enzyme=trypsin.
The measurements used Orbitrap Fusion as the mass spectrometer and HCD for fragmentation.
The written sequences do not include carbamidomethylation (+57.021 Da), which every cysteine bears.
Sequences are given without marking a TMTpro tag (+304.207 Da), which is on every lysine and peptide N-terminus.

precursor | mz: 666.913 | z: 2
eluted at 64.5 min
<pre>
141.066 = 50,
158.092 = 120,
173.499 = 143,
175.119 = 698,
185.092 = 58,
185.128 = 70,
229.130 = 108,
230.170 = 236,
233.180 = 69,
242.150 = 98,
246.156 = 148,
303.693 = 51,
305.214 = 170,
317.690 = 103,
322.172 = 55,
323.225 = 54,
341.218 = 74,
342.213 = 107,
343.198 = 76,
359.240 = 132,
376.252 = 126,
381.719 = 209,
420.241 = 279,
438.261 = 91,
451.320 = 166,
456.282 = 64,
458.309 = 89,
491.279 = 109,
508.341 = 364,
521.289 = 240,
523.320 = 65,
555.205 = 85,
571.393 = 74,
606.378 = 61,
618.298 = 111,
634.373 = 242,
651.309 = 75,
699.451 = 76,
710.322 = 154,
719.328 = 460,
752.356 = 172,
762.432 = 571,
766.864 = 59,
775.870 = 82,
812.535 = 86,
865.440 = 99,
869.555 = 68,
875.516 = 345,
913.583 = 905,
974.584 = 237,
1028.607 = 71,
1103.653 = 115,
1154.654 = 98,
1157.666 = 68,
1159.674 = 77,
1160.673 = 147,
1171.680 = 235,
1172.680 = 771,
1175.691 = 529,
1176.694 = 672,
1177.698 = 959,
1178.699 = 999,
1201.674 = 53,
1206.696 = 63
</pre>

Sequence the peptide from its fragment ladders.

In neutral form, the 2+ precursor at m/z 666.913 has a mass of 1331.811 Da.

y ions read from the C-terminal end; the starting point is water plus a proton (19.018):
y1 175.119: +156.101 = R
y2 246.156: +71.037 = A
y3 359.240: +113.084 = L/I
y4 458.309: +99.069 = V
y5 571.393: +113.084 = L/I
y6 699.451: +128.058 = Q
y7 812.535: +113.084 = L/I
y8 913.583: +101.048 = T
From the final y ion to the whole peptide (MH+): 419.24 = D with the terminal +304.21

The b ladder begins at 1.007 (a proton) and is read from the N-terminus:
b1 420.241: +419.234 = D with the terminal +304.21
b2 521.289: +101.048 = T
b3 634.373: +113.084 = L/I
b4 762.432: +128.059 = Q
b5 875.516: +113.084 = L/I
b6 974.584: +99.068 = V
What is left from the last b ion to MH+ less water: 340.22 = an open gap

The matched peptide is DTIQLVIAR, calculated mass 1331.810 Da. The masses do not tell L from I, so that choice is not read from the ladders.

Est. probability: 0.99
Marked peaks: y1-NH3 = 158.092 | y1 = 175.119 | y2-NH3 = 229.130 | y2 = 246.156 | tag ion = 305.214 | int QLV = 341.218 | y3-NH3 = 342.213 | int TIQ = 343.198 | y3 = 359.240 | b1 = 420.241 | int TIQL = 456.282 | y4 = 458.309 | b2 = 521.289 | y5 = 571.393 | a3 = 606.378 | b3 = 634.373 | y6 = 699.451 | b4 = 762.432 | y7 = 812.535 | b5 = 875.516 | y8 = 913.583 | b6 = 974.584